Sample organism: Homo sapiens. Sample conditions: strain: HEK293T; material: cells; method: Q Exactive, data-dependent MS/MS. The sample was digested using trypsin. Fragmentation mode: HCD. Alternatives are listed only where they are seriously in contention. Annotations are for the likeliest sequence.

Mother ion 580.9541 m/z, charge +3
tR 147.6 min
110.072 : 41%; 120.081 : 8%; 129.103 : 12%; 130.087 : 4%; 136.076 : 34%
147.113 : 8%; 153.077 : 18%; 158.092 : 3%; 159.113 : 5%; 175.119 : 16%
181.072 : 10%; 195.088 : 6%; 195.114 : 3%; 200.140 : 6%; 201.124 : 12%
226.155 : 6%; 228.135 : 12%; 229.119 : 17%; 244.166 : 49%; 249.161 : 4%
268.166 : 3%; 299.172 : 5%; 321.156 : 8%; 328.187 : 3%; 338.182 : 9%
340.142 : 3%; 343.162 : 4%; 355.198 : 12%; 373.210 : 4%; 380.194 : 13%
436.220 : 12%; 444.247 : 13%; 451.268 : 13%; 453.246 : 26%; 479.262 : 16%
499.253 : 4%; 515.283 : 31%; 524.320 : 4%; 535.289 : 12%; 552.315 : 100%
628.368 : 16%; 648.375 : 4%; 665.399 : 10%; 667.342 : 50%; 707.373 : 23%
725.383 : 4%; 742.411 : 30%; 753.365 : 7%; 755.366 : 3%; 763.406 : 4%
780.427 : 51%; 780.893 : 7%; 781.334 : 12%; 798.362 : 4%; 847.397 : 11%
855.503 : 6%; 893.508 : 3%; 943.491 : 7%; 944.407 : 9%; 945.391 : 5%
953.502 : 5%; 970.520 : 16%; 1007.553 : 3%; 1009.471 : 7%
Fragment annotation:
175.119 → y1
338.182 → y2
451.268 → y3
552.315 → y4
667.342 → y5
780.427 → y6
943.491 → y7
780.893 → y12(2+)
181.072 → b1
798.362 → b6
158.092 → y1-17
321.156 → y2-17
535.289 → y4-17
763.406 → y6-17
781.334 → b6-17
944.407 → b7-17
153.077 → a1
201.124 → internal-LD-28
229.119 → internal-LD
110.072 → immonium H
120.081 → immonium F
136.076 → immonium Y
Possible peptides:
1. [+43.0058]-HGFRQEYLDTLYR (confidence 99%)
Formula: C78H113N23O23; Intensity explained: 51%; Cleavages seen: 8 of 12; Protein match: Eukaryotic translation initiation factor 3 subunit E (EIF3E, P60228); Location: 121-133; Species: Homo sapiens; Observed mass: 1739.840 Da; Residues the ladder does not order: G2-E6